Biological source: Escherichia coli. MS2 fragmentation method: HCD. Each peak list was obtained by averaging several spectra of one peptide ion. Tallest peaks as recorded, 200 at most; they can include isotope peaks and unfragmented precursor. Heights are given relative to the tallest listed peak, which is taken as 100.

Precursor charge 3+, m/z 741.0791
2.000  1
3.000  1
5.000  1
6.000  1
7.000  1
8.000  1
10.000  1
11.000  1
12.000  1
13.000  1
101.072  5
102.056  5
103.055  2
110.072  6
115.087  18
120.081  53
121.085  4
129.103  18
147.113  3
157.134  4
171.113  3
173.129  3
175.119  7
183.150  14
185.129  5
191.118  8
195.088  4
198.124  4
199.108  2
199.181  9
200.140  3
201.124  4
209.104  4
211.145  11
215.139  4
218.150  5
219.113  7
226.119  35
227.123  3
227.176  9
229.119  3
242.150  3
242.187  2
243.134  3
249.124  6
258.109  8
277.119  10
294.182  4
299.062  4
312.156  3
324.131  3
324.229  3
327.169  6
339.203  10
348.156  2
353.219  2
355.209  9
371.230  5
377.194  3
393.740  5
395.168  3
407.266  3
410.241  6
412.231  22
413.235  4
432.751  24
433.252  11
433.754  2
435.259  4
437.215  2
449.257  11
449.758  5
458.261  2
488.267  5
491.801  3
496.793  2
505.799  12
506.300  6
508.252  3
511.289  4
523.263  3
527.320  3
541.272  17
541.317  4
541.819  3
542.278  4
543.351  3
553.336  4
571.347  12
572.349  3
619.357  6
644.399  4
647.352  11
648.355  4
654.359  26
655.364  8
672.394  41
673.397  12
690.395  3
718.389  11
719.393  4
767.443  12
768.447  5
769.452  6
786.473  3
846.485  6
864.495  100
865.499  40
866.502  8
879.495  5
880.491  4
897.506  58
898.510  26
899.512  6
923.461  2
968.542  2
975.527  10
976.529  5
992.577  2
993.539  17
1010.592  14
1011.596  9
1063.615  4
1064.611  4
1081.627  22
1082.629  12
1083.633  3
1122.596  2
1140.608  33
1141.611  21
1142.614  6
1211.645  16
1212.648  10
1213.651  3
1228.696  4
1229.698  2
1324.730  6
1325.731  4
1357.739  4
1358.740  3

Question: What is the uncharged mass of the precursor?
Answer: The m/z less the proton mass (1.00728), all multiplied by 3, is 2220.215 Da.

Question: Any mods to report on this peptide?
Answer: No, none.

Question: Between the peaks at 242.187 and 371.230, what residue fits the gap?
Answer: With a residue mass of 129.043, glutamate (E) matches the gap of 129.043.

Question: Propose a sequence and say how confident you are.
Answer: KLESITPQLAFEPLLEGHAK
Chance of being right: 99%

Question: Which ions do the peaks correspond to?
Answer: 864.495: y8; 897.506: b8; 120.081: Imm-F; 672.394: b6; 865.499: y8 iso1; 226.119: int. PQ; 1140.608: y10; 898.510: b8 iso1; 654.359: y6; 432.751: y8++; 412.231: y4; 1081.627: b10; 1141.611: y10 iso1; 129.103: y1-H2O; 993.539: y9; 541.272: y5; 1211.645: y11; 1010.592: b9; 183.150: int. PL-CO; 571.347: b5; 673.397: b6 iso1; 767.443: y7; 1082.629: b10 iso1; 505.799: b9++; 647.352: int. PLLEGH; 718.389: y13-NH3++; 433.252: y8++ iso1; 211.145: int. PL; 449.257: b8++; 975.527: y9-H2O; 1212.648: y11 iso1; 277.119: int. FE; 339.203: int. PQL; 1011.596: b9 iso1; 355.209: y3; 227.176: int. LL; 199.181: int. LL-CO; 655.364: y6 iso1; 191.118: int. AF-CO; 866.502: y8 iso2; 219.113: int. AF; 327.169: int. TPQ; 410.241: int. PQLA; 110.072: Imm-H; 1142.614: y10 iso2; 249.124: int. FE-CO; 846.485: y8-H2O; 506.300: b9++ iso1; 899.512: b8 iso2; 769.452: b7; 1324.730: y12; 101.072: Imm-Q; 218.150: y2; 879.495: b8-H2O; 185.129: int. LA; 768.447: y7 iso1; 488.267: y9-H2O++; 976.529: y9-H2O iso1; 371.230: b3; 102.056: Imm-E; 449.758: b8++ iso1; 201.124: y2-NH3; 542.278: y5 iso1; 1357.739: b12; 215.139: int. IT; 413.235: int. LLEG; 1325.731: y12 iso1; 644.399: a6; 553.336: b5-H2O; 209.104: int. HA; 880.491: b8-H2O iso1; 157.134: int. LA-CO; 198.124: int. PQ-CO; 1228.696: b11; 648.355: int. PLLEGH iso1; 195.088: int. GH; 1063.615: b10-H2O; 121.085: Imm-F iso1; 1064.611: b10-H2O iso1; 541.317: b10++; 243.134: int. LE; 395.168: int. EGHA; 147.113: y1; 523.263: y5-H2O; 572.349: b5 iso1; 543.351: a5; 324.131: int. EGH; 1213.651: y11 iso2; 227.123: int. PQ iso1; 1358.740: b12 iso1; 171.113: int. TP-CO; 324.229: int. PLL; 200.140: y2-H2O; 1083.633: b10 iso2; 541.819: b10++ iso1; 242.150: int. QL; 242.187: b2; 433.754: y8++ iso2; 992.577: b9-H2O; 458.261: b4; 1229.698: b11 iso1; 1122.596: y10-H2O; 437.215: int. LEGH; 496.793: b9-H2O++; 353.219: b3-H2O; 199.108: int. TP; 348.156: int. AFE

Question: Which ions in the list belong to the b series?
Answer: b2, b3, b4, b5, b6, b7, b8, b9, b10, b11 and b12.

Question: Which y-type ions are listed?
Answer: y1, y2, y3, y4, y5, y6, y7, y8, y9, y10, y11 and y12.

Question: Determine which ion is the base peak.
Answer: Ion: y8. m/z: 864.495. Corresponds to the last 8 residues (PLLEGHAK), charge 1+.